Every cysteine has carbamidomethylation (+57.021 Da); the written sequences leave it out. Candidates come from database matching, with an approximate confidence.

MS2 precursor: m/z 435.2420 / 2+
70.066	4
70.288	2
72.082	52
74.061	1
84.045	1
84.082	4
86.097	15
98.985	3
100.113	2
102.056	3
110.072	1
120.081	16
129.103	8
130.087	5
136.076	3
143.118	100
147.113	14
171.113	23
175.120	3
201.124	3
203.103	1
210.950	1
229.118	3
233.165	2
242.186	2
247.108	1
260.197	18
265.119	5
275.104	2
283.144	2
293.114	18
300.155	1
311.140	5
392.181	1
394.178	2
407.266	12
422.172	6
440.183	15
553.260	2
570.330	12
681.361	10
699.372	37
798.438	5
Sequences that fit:
1) AVEYFLK (99%)
Modifications: none
Elemental formula: C43H64N8O11
Cleavages seen: 6 of 6
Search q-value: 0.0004
Neutral mass: 868.469 Da
Fragment matches:
70.066	4 <none>
70.288	2 <none>
72.082	52 <imm V>
74.061	1 <none>
84.045	1 <imm E-18>
84.082	4 <imm K-17>
86.097	15 <imm L/I>
98.985	3 <none>
100.113	2 <none>
102.056	3 <imm E>
110.072	1 <none>
120.081	16 <imm F>
129.103	8 <y1-18>
130.087	5 <y1-17>
136.076	3 <imm Y>
143.118	100 <a2>
147.113	14 <y1>
171.113	23 <b2>
175.120	3 <none>
201.124	3 <int VE-28>
203.103	1 <none>
210.950	1 <none>
229.118	3 <int VE>
233.165	2 <none>
242.186	2 <y2-18>
247.108	1 <none>
260.197	18 <y2>
265.119	5 <int EY-28>
275.104	2 <int EY-18>
283.144	2 <int YF-28>
293.114	18 <int EY>
300.155	1 <b3>
311.140	5 <int YF>
392.181	1 <int VEY>
394.178	2 <none>
407.266	12 <y3>
422.172	6 <int EYF-18>
440.183	15 <int EYF>
553.260	2 <none>
570.330	12 <y4>
681.361	10 <y5-18>
699.372	37 <y5>
798.438	5 <y6>

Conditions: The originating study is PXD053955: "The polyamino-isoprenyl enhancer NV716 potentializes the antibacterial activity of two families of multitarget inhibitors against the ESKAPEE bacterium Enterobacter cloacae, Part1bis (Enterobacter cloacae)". The sample was obtained from Enterobacter cloacae. The sample: strain: ATCC 23355; material: cell lysate; extract: streptavidin enrichment of click-labelled proteins. The peptides result from digestion with trypsin. The instrument in this experiment was Q Exactive Plus. Charge deconvolution was applied to those fragments whose charge was readable.